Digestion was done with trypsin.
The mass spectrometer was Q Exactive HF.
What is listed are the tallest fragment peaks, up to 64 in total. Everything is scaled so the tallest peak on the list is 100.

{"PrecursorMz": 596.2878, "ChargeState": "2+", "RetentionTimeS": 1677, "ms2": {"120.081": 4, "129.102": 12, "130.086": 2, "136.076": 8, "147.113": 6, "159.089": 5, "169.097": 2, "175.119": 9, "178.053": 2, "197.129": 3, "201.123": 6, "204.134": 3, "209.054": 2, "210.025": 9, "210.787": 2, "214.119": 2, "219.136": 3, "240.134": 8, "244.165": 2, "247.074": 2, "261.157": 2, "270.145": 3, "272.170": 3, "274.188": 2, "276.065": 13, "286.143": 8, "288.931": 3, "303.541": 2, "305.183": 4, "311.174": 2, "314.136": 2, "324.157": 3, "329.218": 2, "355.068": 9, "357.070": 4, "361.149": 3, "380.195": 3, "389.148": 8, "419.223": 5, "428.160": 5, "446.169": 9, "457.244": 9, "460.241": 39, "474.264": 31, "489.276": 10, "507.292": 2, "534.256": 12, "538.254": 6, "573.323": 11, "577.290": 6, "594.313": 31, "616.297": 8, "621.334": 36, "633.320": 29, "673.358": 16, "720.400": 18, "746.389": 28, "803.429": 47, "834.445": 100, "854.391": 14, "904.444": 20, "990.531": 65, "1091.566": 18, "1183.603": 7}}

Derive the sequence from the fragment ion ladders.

At charge 2+, a precursor m/z of 596.2878 gives a neutral mass of 1190.561 Da.

The y ions, taken from the C-terminus, build up from water plus a proton (19.018):
y1 147.113: +128.095 = K
y2 204.134: +57.021 = G
y3 305.183: +101.049 = T
y4 419.223: +114.040 = N
y5 534.256: +115.033 = D
y6 633.320: +99.064 = V
y8 803.429: +170.109 = a gap that could be A + V, or G + L/I
Going from the last y ion to the whole peptide (MH+): 388.14 = a stretch of undetermined residues

For the b series, read from the N-terminus and start from a proton (1.007):
b2 276.065: +275.058 = a gap that could be C(+57.02) + D
b3 389.148: +113.083 = L/I
b4 446.169: +57.021 = G

Joining the ladders at b 446.169 and y 633.320: 113.09 = L/I

Together the steps give <275.058>LGLVDNTGK, with each open stretch written as its mass. Mass does not tell L from I, so L stands for either.

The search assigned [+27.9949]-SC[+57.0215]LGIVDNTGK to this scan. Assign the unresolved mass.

Gap 275.058 -> [+27.9949]-SC[+57.0215] (275.058)
Its calculated mass is 1190.560 Da, and the precursor gives 1190.561.

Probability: 90%
Peak labels:
803.429 y8
633.320 y6
276.065 b2
534.256 y5
129.102 y1-H2O
446.169 b4
616.297 y6-NH3
389.148 b3
147.113 y1
419.223 y4
428.160 b4-H2O
305.183 y3
361.149 a3
204.134 y2
130.086 y1-NH3